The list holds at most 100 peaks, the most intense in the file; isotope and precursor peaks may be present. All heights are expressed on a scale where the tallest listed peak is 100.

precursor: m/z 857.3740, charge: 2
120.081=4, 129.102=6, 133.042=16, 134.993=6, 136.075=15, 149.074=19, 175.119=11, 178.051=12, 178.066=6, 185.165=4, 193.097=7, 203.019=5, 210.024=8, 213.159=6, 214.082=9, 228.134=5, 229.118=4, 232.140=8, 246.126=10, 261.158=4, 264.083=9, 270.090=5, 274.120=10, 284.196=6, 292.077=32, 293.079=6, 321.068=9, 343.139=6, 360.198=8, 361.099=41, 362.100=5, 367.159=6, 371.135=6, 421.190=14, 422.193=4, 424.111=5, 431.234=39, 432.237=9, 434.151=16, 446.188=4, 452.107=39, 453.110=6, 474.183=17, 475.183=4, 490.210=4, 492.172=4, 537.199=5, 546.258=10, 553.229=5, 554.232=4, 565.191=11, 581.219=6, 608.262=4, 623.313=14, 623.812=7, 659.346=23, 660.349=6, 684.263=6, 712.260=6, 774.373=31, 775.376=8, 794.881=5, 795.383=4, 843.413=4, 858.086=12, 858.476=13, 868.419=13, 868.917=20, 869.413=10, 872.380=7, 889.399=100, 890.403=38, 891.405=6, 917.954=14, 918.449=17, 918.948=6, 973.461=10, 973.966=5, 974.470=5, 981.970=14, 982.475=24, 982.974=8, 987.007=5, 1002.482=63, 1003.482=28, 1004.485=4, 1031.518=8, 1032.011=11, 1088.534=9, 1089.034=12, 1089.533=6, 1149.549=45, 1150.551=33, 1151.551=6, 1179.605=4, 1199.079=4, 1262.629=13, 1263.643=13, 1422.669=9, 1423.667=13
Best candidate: MC[Carbamidomethyl]C[Carbamidomethyl]LFIN[Deamidated]DLDAGAGR, 0.99
Mods: carbamidomethylation on C2, carbamidomethylation on C3 and deamidation on N7; Elemental formula: C70H112N20O24S3; Monoisotopic mass: 1712.7320 Da; Mass error: +0.8 ppm; Backbone bonds with an ion: 12 of 14
Labelled peaks:
imm F: 120.081
imm C(cam): 133.042
y1: 175.119
internal IN[Deamidated]: 229.118
y2: 232.140
internal C[Carbamidomethyl]L-CO: 246.126
internal LF: 261.158
a2: 264.083
internal C[Carbamidomethyl]L: 274.120
b2: 292.077
b2 iso1: 293.079
internal C[Carbamidomethyl]C[Carbamidomethyl]: 321.068
y4: 360.198
internal C[Carbamidomethyl]LF: 421.190
internal C[Carbamidomethyl]LF iso1: 422.193
a3: 424.111
y5: 431.234
y5 iso1: 432.237
internal C[Carbamidomethyl]C[Carbamidomethyl]L: 434.151
b3: 452.107
b3 iso1: 453.110
a4: 537.199
y6: 546.258
b4: 565.191
internal C[Carbamidomethyl]C[Carbamidomethyl]LF: 581.219
y12-NH3 2+: 623.313
y12-NH3 2+ iso1: 623.812
y7: 659.346
y7 iso1: 660.349
a5: 684.263
b5: 712.260
y8: 774.373
y8 iso1: 775.376
y9-NH3: 872.380
y9: 889.399
y9 iso1: 890.403
y9 iso2: 891.405
y10: 1002.482
y10 iso1: 1003.482
y10 iso2: 1004.485
y11: 1149.549
y11 iso1: 1150.551
y11 iso2: 1151.551
y12: 1262.629
y12 iso1: 1263.643
y13: 1422.669
y13 iso1: 1423.667

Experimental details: The sample is from Arabidopsis thaliana. The proteins were cleaved with trypsin. The instrument used was Q Exactive.